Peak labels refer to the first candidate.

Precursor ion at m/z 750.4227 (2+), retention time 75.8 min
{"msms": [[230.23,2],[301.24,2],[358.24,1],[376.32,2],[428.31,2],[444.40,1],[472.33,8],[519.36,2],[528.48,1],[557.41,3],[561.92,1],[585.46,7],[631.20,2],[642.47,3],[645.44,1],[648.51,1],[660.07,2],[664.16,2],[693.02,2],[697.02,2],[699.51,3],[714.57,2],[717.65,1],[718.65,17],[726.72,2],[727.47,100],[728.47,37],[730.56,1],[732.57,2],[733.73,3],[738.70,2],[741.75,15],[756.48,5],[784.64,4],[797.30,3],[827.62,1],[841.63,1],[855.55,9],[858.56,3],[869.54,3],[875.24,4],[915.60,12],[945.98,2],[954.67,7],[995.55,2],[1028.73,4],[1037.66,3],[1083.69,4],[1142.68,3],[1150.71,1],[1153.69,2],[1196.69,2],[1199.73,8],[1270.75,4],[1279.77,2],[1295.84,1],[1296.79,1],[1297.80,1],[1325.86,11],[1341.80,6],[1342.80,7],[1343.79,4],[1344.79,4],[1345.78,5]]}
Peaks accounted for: 645.44: y5, 858.56: y8, 915.60: y9, 1028.73: y10, 1142.68: y11, 1199.73: y12, 301.24: b1, 472.33: b3, 585.46: b4, 642.47: b5, 699.51: b6, 756.48: b7, 855.55: b8, 954.67: b9, 1083.69: b10, 1196.69: b11, 1325.86: b12, 727.47: y6-NH3, 557.41: a4, 741.75: parent-H2O(2+), 728.47: y6-NH3 isotope
Top hit: [+229.1629]-AGNLGGGVVT[+27.9949]IER, very likely, 85%
Molecular formula: C61[13C]4H111N18[15N]O21 | Precursor error: +0.1 ppm | Matched intensity: 68% | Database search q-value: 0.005 | Organism: Homo sapiens | Measured neutral mass: 1498.831 Da | Residues the ladder does not order: none

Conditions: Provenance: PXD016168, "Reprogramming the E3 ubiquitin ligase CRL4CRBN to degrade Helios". Sample origin: Homo sapiens. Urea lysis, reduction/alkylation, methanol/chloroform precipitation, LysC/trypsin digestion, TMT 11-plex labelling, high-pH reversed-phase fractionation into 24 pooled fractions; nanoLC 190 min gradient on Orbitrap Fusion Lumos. Sample conditions: run type: fraction series; strain: Jurkat; material: cells; health: T-cell acute lymphoblastic leukemia cell line; time: 4 hours; tmt channels: vehicle (DMSO) x3, ALV1 1 µM, ALV2 1 µM; fraction: 12. Cleaved with trypsin. How were the spectra acquired? On Orbitrap Fusion Lumos, using CID. MS2 resolution: low (0.5 m/z tolerance).